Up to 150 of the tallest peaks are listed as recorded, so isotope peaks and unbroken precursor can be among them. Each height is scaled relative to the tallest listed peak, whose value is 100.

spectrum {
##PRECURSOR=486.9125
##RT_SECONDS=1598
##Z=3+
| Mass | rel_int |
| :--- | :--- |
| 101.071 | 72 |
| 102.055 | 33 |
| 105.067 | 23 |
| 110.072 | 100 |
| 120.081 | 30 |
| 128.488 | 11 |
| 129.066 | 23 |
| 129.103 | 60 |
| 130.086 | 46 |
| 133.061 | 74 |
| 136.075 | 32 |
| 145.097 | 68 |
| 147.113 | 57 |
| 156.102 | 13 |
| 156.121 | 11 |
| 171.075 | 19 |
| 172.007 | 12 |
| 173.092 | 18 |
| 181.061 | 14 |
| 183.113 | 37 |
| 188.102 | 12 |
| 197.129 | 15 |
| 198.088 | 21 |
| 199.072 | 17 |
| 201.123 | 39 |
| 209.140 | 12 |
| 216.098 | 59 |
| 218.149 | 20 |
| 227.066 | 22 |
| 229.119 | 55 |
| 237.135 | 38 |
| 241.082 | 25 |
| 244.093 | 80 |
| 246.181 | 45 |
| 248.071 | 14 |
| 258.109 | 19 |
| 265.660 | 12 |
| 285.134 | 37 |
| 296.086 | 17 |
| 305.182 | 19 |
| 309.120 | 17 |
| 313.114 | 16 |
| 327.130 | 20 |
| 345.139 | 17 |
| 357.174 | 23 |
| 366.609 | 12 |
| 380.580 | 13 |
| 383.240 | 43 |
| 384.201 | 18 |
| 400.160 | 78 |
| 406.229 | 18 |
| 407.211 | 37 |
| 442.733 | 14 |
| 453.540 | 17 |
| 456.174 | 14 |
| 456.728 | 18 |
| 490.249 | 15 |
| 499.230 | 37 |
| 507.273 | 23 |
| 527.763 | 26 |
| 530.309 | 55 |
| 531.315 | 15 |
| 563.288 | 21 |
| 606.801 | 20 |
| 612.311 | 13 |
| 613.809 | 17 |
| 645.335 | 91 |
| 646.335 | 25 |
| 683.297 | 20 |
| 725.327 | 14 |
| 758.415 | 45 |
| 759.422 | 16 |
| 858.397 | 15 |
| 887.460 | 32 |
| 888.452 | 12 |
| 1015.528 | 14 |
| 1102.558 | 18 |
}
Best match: IDQSQEIDFHVK
Conf.: 0.99
Explained intensity: 50%; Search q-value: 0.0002; Taxon: Salmo salar; Residues the ladder does not order: I1-D2
Marked peaks: 147.113 = y1, 246.181 = y2, 383.240 = y3, 530.309 = y4, 265.660 = y4++, 645.335 = y5, 758.415 = y6, 887.460 = y7, 1015.528 = y8, 1102.558 = y9, 229.119 = b2, 357.174 = b3, 129.103 = y1-H2O, 130.086 = y1-NH3, 606.801 = y10-H2O++, 683.297 = b6-H2O, 201.123 = a2, 327.130 = internal SQE-H2O, 345.139 = internal SQE, 384.201 = internal FHV, 400.160 = internal DFH, 499.230 = internal DFHV, 101.071 = imm. Q, 102.055 = imm. E, 110.072 = imm. H, 120.081 = imm. F, 531.315 = y4 isotope, 646.335 = y5 isotope, 759.422 = y6 isotope

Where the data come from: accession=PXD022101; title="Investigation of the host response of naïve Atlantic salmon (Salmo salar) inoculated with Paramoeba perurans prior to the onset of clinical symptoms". This sample is of Salmo salar origin. Experimental condition: material: blood serum. The peptides come from proteins digested with trypsin. The fragmentation method was HCD, and the measurements were made on Q Exactive.